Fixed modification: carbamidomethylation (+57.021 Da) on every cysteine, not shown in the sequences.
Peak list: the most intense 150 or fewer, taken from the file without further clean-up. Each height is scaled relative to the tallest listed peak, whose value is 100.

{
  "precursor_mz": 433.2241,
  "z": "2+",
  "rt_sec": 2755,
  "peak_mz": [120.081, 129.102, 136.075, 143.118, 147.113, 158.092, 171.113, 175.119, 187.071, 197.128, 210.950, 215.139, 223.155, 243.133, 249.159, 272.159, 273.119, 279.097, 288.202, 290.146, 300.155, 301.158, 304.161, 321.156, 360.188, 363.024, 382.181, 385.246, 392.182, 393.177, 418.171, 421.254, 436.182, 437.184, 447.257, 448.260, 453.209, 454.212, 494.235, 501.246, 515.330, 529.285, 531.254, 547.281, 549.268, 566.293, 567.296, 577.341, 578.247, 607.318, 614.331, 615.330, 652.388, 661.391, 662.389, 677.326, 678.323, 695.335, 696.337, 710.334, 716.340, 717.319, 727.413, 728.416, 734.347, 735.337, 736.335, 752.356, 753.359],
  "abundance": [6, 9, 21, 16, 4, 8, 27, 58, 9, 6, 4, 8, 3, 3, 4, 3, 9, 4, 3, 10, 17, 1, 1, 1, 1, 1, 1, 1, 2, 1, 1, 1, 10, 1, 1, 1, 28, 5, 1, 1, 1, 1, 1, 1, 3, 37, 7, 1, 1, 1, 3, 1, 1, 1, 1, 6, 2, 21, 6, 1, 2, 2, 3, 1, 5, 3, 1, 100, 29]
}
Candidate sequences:
- LGELYDR - 0.99
Molecular formula: C38H60N10O13; Theoretical neutral mass: 864.4341 Da; Intensity explained: 86%; Bond coverage: 6 of 6; Order not fixed by the main ion series: none
Ion assignments: 752.356 -> y6; 175.119 -> y1; 566.293 -> y4; 753.359 -> y6 13C; 453.209 -> y3; 171.113 -> b2; 136.075 -> immonium Y; 695.335 -> y5; 300.155 -> b3; 143.118 -> a2; 436.182 -> y3-NH3; 290.146 -> y2; 273.119 -> y2-NH3; 187.071 -> GE internal; 158.092 -> y1-NH3; 215.139 -> EL-CO internal; 567.296 -> y4 13C; 677.326 -> y5-H2O; 696.337 -> y5 13C; 454.212 -> y3 13C; 734.347 -> y6-H2O; 279.097 -> YD internal; 272.159 -> a3; 243.133 -> EL internal; 549.268 -> y4-NH3; 678.323 -> y5-H2O 13C; 392.182 -> LYD internal; 301.158 -> b3 13C; 437.184 -> y3-NH3 13C

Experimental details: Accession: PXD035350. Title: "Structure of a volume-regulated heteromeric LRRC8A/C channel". The study covers Homo sapiens and Mus musculus. Peptides were produced with trypsin as the protease. Data acquired on Orbitrap Exploris 480.